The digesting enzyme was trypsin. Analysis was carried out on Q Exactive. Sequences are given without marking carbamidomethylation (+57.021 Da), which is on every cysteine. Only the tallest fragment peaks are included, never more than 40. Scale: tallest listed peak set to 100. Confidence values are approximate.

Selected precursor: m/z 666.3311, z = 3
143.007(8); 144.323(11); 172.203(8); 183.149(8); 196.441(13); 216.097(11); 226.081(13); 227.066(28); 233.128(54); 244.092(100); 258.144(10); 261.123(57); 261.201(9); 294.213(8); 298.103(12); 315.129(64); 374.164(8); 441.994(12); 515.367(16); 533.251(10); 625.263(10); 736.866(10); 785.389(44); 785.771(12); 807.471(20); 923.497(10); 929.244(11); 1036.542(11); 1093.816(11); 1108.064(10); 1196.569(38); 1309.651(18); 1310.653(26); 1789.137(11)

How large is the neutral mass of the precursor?
1995.971 Da. Working: subtract the proton mass 1.00728 from the m/z, then multiply by 3.

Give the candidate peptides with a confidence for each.
DQAIPYICNDYEIRVK 99%

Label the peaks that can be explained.
- a2, 216.097
- b2-H2O, 226.081
- b2-NH3, 227.066
- internal PY-CO, 233.128
- b2, 244.092
- internal PY, 261.123
- b3-NH3, 298.103
- b3, 315.129
- y4, 515.367
- y11^2, 736.866
- y12^2, 785.389
- y6, 807.471
- y8, 1036.542
- y9, 1196.569
- y10, 1309.651
- y10 iso1, 1310.653

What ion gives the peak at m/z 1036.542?
m/z 1036.542 = y8; the last 8 residues (NDYEIRVK), charge 1+.

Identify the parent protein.
Mucin-2-like (A0A671WQB2), residues 326 to 341; it is shared, with other genes numbering 1.

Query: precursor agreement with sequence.
m/z calculated: 666.3314. Resulting error: -0.5 ppm.